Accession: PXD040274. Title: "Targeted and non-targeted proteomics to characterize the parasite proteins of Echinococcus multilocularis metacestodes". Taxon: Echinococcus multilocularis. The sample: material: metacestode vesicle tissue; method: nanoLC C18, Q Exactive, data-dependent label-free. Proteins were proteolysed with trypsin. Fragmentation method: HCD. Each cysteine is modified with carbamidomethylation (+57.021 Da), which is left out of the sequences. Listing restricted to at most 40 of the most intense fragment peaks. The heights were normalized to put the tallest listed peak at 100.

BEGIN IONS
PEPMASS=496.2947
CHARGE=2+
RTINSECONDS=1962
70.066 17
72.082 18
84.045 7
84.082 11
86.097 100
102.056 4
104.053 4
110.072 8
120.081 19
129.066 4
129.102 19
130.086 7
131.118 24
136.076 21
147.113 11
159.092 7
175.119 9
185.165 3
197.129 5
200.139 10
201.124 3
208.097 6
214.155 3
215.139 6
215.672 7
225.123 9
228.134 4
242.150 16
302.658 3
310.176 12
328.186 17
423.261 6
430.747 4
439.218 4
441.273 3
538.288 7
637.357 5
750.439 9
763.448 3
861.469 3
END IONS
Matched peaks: y(1) +K = 147.11, y(2) +Y = 310.18, y(3) +L = 423.26, y(4) +D = 538.29, y(5) +V = 637.36, y(6) +I = 750.44, b(2) +LQ = 242.15, y(1)-H2O = 129.10, y(1)-NH3 = 130.09, y(7)-NH3 = 861.47, y(7)-H2O++ = 430.75, b(2)-NH3 = 225.12, a(2) = 214.16, IVD internal = 328.19, IVDL internal = 441.27, immonium V = 72.08, immonium Q-NH3 = 84.05, immonium K-NH3 = 84.08, immonium L/I = 86.10, immonium Y = 136.08
Proposed peptides:
- LQIVDLYK (0.99)
Mods: none
Calculated monoisotopic mass: 990.5750 Da
Error: -0.1 ppm
Explained intensity: 66%
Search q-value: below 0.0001
Neutral mass: 990.575 Da
Order not shown by the fragments: L1-Q2